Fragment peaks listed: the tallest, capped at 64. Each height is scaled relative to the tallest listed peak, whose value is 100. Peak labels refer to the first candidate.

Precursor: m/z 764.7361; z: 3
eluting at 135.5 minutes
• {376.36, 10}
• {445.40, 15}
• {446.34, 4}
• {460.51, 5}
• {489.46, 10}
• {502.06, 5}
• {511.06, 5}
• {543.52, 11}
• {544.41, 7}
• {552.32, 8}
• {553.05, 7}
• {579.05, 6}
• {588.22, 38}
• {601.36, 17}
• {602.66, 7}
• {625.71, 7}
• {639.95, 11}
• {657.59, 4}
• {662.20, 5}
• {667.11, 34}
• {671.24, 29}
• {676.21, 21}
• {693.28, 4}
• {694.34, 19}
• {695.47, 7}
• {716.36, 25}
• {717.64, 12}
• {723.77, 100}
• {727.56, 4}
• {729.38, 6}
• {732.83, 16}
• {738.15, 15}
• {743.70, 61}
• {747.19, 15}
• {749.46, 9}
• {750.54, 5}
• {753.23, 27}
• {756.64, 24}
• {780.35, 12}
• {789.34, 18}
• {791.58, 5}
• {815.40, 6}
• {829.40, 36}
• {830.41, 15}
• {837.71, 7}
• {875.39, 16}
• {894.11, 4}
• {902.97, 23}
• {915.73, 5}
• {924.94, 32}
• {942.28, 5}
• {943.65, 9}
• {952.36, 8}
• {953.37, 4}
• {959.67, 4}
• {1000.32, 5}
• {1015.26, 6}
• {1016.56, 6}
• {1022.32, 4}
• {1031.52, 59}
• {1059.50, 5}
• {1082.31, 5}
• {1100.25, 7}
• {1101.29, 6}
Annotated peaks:
601.36: y(6)
716.36: y(7) +D
829.40: y(8) +L
694.34: b(4)
732.83: b(12)^2
789.34: b(13)^2 +L
875.39: b(15)^2 +DG
924.94: b(16)^2 +V
1031.52: b(18)^2 +NV
1059.50: b(19)^2 +G
667.11: b(11)-H2O^2
676.21: b(11)^2 or b(4)-H2O
695.47: b(4) M+1
830.41: y(8) M+1
Top hit: [TMT6plex]-M[Oxidation]VSMPQTTAGTILDGVNVGR
Estimated confidence: 0.55
Lower-ranked matches: [TMT6plex]-MVSM[Oxidation]PQTTAGTILDGVNVGR, 0.30
The site of the modification is ambiguous.
Species: Homo sapiens
Precursor neutral mass: 2291.186 Da

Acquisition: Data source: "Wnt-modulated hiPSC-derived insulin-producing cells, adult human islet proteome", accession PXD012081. The sample analysed here came from Homo sapiens. Experimental condition: run type: fraction series; material: hiPSC-derived pancreatic endocrine cells and adult pancreatic islets (mixed in TMT pool); extract: basic pH reversed-phase peptide fraction. Protease for the digest: trypsin. The peptide ions were fragmented by CID; the mass spectrometer was Orbitrap Fusion. Fragments were measured at unit resolution, so match them within 0.5 m/z.